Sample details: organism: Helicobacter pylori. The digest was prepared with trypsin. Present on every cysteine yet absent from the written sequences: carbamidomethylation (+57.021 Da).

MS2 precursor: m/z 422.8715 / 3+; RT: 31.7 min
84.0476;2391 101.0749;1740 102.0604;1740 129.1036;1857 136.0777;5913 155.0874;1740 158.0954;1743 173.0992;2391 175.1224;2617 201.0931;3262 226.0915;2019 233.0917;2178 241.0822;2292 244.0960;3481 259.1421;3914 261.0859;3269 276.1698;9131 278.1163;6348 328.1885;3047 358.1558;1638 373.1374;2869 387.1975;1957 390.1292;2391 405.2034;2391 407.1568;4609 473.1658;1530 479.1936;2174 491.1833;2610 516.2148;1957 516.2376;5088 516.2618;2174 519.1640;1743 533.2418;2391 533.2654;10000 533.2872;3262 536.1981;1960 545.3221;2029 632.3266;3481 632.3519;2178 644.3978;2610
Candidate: YNEEVVQETR
Reliability: almost certain
Alternatives: none
Modifications: none
Elemental formula: C53H83N15O21
Theoretical neutral mass: 1265.5888 Da
Precursor mass error: +3.1 ppm
Backbone bonds with an ion: 8 of 9
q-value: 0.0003
Observed mass: 1265.593 Da
Peak annotations:
136.0777,imm. Y
158.0954,y1-NH3
175.1224,y1
259.1421,y2-NH3
261.0859,b2-NH3
276.1698,y2
278.1163,b2
328.1885,internal-EVV
373.1374,internal-NEE
387.1975,y3-H2O
390.1292,b3-NH3
405.2034,y3
407.1568,b3
516.2376,y4-NH3
519.1640,b4-NH3
533.2654,y4
536.1981,b4
632.3266,y5